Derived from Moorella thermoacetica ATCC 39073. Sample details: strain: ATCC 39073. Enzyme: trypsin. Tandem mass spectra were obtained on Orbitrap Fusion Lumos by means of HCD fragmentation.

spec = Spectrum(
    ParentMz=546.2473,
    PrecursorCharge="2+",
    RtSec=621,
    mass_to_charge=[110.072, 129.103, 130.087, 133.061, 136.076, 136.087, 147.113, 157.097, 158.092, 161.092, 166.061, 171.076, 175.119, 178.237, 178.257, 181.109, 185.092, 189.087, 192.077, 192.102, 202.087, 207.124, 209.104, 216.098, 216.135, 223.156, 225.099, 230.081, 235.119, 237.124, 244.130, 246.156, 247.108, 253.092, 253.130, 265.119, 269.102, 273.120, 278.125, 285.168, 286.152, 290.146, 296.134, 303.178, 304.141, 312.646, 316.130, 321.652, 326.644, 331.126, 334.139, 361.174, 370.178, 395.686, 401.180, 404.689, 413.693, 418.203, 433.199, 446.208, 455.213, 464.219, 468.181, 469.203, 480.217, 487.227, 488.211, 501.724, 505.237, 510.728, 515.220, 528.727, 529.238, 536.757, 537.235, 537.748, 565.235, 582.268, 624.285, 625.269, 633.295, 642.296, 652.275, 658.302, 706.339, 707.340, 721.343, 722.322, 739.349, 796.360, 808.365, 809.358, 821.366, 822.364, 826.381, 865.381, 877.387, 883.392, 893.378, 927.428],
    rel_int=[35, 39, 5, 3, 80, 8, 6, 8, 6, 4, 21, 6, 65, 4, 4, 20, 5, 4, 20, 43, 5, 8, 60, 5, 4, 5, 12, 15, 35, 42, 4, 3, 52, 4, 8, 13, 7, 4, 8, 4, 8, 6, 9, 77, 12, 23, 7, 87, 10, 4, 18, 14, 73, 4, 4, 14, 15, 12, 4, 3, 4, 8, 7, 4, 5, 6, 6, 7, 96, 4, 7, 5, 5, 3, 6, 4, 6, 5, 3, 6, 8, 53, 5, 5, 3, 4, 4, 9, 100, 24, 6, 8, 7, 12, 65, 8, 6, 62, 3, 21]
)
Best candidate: AHSYTNDQR 98%
Modifications: none
Error: +0.8 ppm
Intensity explained: 30%
Bond coverage: 7 of 8
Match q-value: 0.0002
Fragment annotation:
110.072	Imm-H
136.076	Imm-Y
158.092	y1-NH3
175.119	y1
181.109	a2
209.104	b2
278.125	b3-H2O
285.168	y2-H2O
286.152	y2-NH3
296.134	b3
303.178	y2
331.126	int TND
401.180	y3-NH3
418.203	y3
433.199	y7-H2O++
501.724	y8-H2O++
510.728	y8++
515.220	y4-NH3
633.295	y5
796.360	y6
865.381	y7-H2O
883.392	y7
Likely also present: YTSPHSQDR/2 at m/z 545.75, with b2 265.119, y2 290.146, y4 505.237, y5 642.296, y6 739.349, y7 826.381, y8 927.428